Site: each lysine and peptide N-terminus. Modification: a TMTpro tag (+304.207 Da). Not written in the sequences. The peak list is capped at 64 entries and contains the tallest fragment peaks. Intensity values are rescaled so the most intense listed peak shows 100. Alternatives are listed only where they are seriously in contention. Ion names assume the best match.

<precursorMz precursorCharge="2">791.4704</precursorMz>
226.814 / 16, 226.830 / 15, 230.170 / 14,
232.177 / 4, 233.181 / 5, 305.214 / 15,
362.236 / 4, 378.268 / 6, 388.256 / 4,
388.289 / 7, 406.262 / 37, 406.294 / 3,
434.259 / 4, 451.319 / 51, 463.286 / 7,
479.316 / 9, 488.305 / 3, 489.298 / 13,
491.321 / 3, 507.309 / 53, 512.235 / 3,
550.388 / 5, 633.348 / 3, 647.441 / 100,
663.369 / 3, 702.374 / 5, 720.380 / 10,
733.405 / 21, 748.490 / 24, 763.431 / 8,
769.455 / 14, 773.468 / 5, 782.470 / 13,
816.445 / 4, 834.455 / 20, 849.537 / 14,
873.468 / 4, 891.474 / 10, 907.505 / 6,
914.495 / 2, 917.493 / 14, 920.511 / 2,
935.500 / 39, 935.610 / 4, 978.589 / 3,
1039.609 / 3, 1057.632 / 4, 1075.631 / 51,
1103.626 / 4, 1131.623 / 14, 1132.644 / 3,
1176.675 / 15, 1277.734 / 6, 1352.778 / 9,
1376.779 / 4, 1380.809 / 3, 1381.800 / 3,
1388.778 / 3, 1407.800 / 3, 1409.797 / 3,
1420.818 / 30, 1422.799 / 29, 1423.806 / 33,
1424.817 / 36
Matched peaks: 647.441 = y3, 507.309 = b2, 451.319 = y1, 1075.631 = y7, 935.500 = b6, 406.262 = b1, 748.490 = y4, 733.405 = b4, 834.455 = b5, 1176.675 = y8, 305.214 = tag ion, 1131.623 = b8, 917.493 = b6-H2O, 849.537 = y5, 782.470 = parent-H2O++, 489.298 = b2-H2O, 479.316 = a2, 378.268 = a1, 907.505 = a6, 550.388 = y2, 816.445 = b5-H2O, 1103.626 = a8
Leading candidate: TTPETTPVK - high, 99%
Modified residues: only the fixed ones; Chemical formula: C58[13C]14H122N12[15N]4O22; Error: -0.5 ppm; Bond coverage: 7 of 8; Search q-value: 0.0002; Protein match: TIGR03545 family protein (Bd2946, Q6MJ40); Residues: 2-10; Stretches of unproven order: P3-E4

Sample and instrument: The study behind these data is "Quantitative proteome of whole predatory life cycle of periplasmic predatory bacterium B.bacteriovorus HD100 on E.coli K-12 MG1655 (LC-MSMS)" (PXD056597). Source organism: Bdellovibrio bacteriovorus HD100. Recorded for this sample: strain: HD100 and K-12 MG1655; material: cell pellet; genotype: wild type; medium: Ca/HEPES buffer. Cleaved with trypsin. What were the spectra measured on? Orbitrap Fusion Lumos.